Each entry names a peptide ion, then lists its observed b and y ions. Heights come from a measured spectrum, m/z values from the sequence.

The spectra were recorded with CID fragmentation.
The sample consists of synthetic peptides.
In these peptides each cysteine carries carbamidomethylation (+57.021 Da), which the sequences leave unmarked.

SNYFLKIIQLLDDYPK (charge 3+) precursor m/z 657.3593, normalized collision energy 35
(244.166, 130) (y2)
(261.632, 20) (y4²⁺)
(375.687, 40) (y6²⁺)
(407.229, 160) (y3)
(432.229, 110) (y7²⁺)
(433.742, 30) (b7²⁺)
(490.284, 160) (b8²⁺)
(496.258, 190) (y8²⁺)
(512.214, 40) (b4)
(522.256, 200) (y4)
(552.800, 579) (y9²⁺)
(554.313, 370) (b9²⁺)
(609.342, 250) (y10²⁺)
(610.856, 669) (b10²⁺)
(625.298, 30) (b5)
(637.283, 889) (y5)
(667.398, 90) (b11²⁺)
(724.911, 110) (b12²⁺)
(729.932, 70) (y12²⁺)
(750.367, 999) (y6)
(753.393, 360) (b6)
(782.424, 400) (b13²⁺)
(803.466, 20) (y13²⁺)
(863.451, 849) (y7)
(866.477, 509) (b7)
(884.998, 20) (y14²⁺)
(912.483, 60) (b15²⁺)
(942.019, 20) (y15²⁺)
(979.561, 250) (b8)
(991.509, 370) (y8)
(1104.594, 30) (y9)
(1107.620, 130) (b9)
(1217.678, 20) (y10)
(1220.704, 60) (b10)

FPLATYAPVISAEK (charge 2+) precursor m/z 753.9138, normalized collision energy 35
(245.128, 60) (b2)
(276.155, 20) (y2)
(347.193, 20) (y3)
(358.213, 240) (b3)
(372.219, 30) (y7²⁺)
(429.250, 300) (b4)
(434.225, 90) (y4)
(489.269, 40) (y9²⁺)
(530.297, 170) (b5)
(539.793, 20) (y10²⁺)
(547.309, 190) (y5)
(575.311, 30) (y11²⁺)
(631.853, 70) (y12²⁺)
(646.377, 50) (y6)
(693.361, 410) (b6)
(743.430, 380) (y7)
(764.398, 70) (b7)
(814.467, 759) (y8)
(861.451, 100) (b8)
(960.519, 120) (b9)
(977.530, 839) (y9)
(1073.603, 90) (b10)
(1078.578, 999) (y10)
(1149.615, 589) (y11)
(1160.635, 10) (b11)
(1231.672, 30) (b12)
(1262.699, 300) (y12)
(1360.715, 30) (b13)

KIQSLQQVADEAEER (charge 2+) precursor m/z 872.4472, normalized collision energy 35
(304.162, 240) (y2)
(370.245, 70) (b3)
(410.178, 20) (y7²⁺)
(433.204, 60) (y3)
(457.277, 70) (b4)
(504.241, 230) (y4)
(556.309, 20) (b10²⁺)
(570.361, 250) (b5)
(633.284, 869) (y5)
(656.349, 20) (b12²⁺)
(698.420, 160) (b6)
(748.311, 460) (y6)
(751.858, 90) (y13²⁺)
(808.400, 160) (y14²⁺)
(819.348, 999) (y7)
(826.478, 200) (b7)
(918.416, 649) (y8)
(925.547, 420) (b8)
(996.584, 200) (b9)
(1046.475, 579) (y9)
(1111.611, 759) (b10)
(1174.533, 769) (y10)
(1240.653, 180) (b11)
(1287.618, 270) (y11)
(1311.690, 90) (b12)
(1374.650, 589) (y12)
(1440.733, 270) (b13)
(1502.708, 190) (y13)
(1569.776, 80) (b14)
(1615.792, 110) (y14)

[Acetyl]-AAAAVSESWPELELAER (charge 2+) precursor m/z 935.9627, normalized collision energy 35
(304.162, 20) (y2)
(327.166, 120) (b4)
(375.199, 50) (y3)
(426.235, 230) (b5)
(488.283, 80) (y4)
(513.267, 60) (b6)
(617.325, 80) (y5)
(642.309, 70) (b7)
(729.341, 130) (b8)
(730.409, 90) (y6)
(808.402, 10) (y14²⁺)
(859.452, 20) (y7)
(879.439, 20) (y16²⁺)
(915.421, 80) (b9)
(956.505, 999) (y8)
(1142.584, 320) (y9)
(1229.616, 150) (y10)
(1254.600, 30) (b12)
(1358.659, 30) (y11)
(1383.643, 40) (b13)
(1445.691, 70) (y12)
(1496.727, 40) (b14)
(1544.759, 10) (y13)
(1567.764, 30) (b15)
(1696.807, 10) (b16)

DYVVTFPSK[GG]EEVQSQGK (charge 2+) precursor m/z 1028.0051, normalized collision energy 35
(332.193, 10) (y3)
(378.166, 60) (b3)
(419.225, 50) (y4)
(477.234, 30) (b4)
(547.283, 60) (y5)
(573.791, 20) (y9²⁺)
(578.282, 40) (b5)
(646.352, 40) (y6)
(665.833, 160) (y11²⁺)
(725.350, 40) (b6)
(739.368, 120) (y12²⁺)
(775.394, 50) (y7)
(789.892, 120) (y13²⁺)
(822.403, 10) (b7)
(839.426, 150) (y14²⁺)
(888.960, 40) (y15²⁺)
(904.437, 90) (y8)
(954.952, 10) (b16²⁺)
(970.492, 120) (y16²⁺)
(1146.575, 20) (y9)
(1151.573, 20) (b9)
(1233.607, 40) (y10)
(1280.616, 10) (b10)
(1330.660, 999) (y11)
(1409.658, 10) (b11)
(1477.728, 220) (y12)
(1508.727, 30) (b12)
(1578.776, 130) (y13)
(1636.785, 30) (b13)
(1677.844, 20) (y14)
(1851.876, 20) (b15)

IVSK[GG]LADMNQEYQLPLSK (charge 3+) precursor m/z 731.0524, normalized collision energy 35
(213.160, 20) (b2)
(234.145, 10) (y2)
(300.192, 20) (b3)
(343.216, 20) (y6²⁺)
(421.243, 10) (b7²⁺)
(424.747, 50) (y7²⁺)
(444.282, 400) (y4)
(486.763, 20) (b8²⁺)
(489.269, 30) (y8²⁺)
(542.330, 40) (b4)
(543.784, 20) (b9²⁺)
(553.298, 40) (y9²⁺)
(557.366, 170) (y5)
(607.814, 120) (b10²⁺)
(610.320, 90) (y10²⁺)
(655.414, 140) (b5)
(672.335, 150) (b11²⁺)
(675.840, 50) (y11²⁺)
(685.424, 150) (y6)
(753.867, 30) (b12²⁺)
(768.872, 100) (y13²⁺)
(817.896, 140) (b13²⁺)
(825.414, 50) (y14²⁺)
(841.478, 40) (b7)
(848.488, 210) (y7)
(874.438, 180) (b14²⁺)
(922.964, 20) (b15²⁺)
(946.483, 40) (y15²⁺)
(972.518, 70) (b8)
(977.530, 110) (y8)
(979.506, 30) (b16²⁺)
(989.999, 999) (y16²⁺)
(1039.533, 50) (y17²⁺)
(1086.561, 30) (b9)
(1105.589, 20) (y9)
(1214.620, 10) (b10)
(1343.662, 20) (b11)

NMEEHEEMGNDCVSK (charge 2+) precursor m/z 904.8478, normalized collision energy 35
(333.213, 89) (y3)
(375.133, 125) (b3)
(493.244, 553) (y4)
(504.176, 161) (b4)
(608.271, 161) (y5)
(641.235, 375) (b5)
(653.264, 357) (y11²⁺)
(717.785, 125) (y12²⁺)
(722.314, 161) (y6)
(770.277, 589) (b6)
(779.335, 999) (y7)
(782.306, 214) (y13²⁺)
(831.795, 54) (b14²⁺)
(847.826, 321) (y14²⁺)
(899.320, 107) (b7)
(910.376, 71) (y8)
(1030.360, 642) (b8)
(1039.418, 928) (y9)
(1087.382, 107) (b9)
(1168.461, 963) (y10)
(1201.425, 161) (b10)
(1305.520, 696) (y11)
(1316.452, 731) (b11)
(1434.562, 250) (y12)
(1476.482, 71) (b12)
(1563.605, 71) (y13)
(1575.551, 321) (b13)
(1662.583, 54) (b14)

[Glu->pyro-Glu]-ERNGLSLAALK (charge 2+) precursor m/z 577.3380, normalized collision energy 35
(260.197, 130) (y2)
(268.140, 60) (b2)
(320.164, 10) (b6²⁺)
(331.234, 120) (y3)
(358.239, 30) (y7²⁺)
(376.706, 50) (b7²⁺)
(382.183, 30) (b3)
(402.271, 120) (y4)
(412.225, 190) (b8²⁺)
(439.205, 20) (b4)
(447.743, 50) (b9²⁺)
(515.355, 60) (y5)
(552.289, 90) (b5)
(602.387, 110) (y6)
(639.321, 90) (b6)
(715.471, 20) (y7)
(752.405, 290) (b7)
(772.493, 60) (y8)
(823.442, 470) (b8)
(886.536, 110) (y9)
(894.479, 999) (b9)
(1007.563, 719) (b10)

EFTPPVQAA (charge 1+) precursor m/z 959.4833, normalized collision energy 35
(485.272, 20) (y5)
(582.325, 999) (y6)
(671.340, 110) (b6)
(683.372, 260) (y7)
(799.398, 490) (b7)
(870.436, 599) (b8)

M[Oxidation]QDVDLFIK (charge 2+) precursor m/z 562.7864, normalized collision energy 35
(260.197, 120) (y2)
(276.101, 200) (b2)
(391.128, 150) (b3)
(407.265, 210) (y3)
(490.197, 120) (b4)
(520.349, 320) (y4)
(605.224, 160) (b5)
(635.376, 380) (y5)
(718.308, 60) (b6)
(734.445, 470) (y6)
(849.472, 999) (y7)
(865.376, 110) (b7)
(977.530, 70) (y8)
(978.460, 140) (b8)

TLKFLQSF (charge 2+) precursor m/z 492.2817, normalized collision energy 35
(166.086, 615) (y1)
(215.139, 384) (b2)
(253.118, 692) (y2)
(343.234, 154) (b3)
(381.177, 307) (y3)
(409.742, 692) (b7²⁺)
(603.386, 384) (b5)
(641.329, 307) (y5)
(731.445, 692) (b6)
(769.424, 999) (y6)
(818.477, 615) (b7)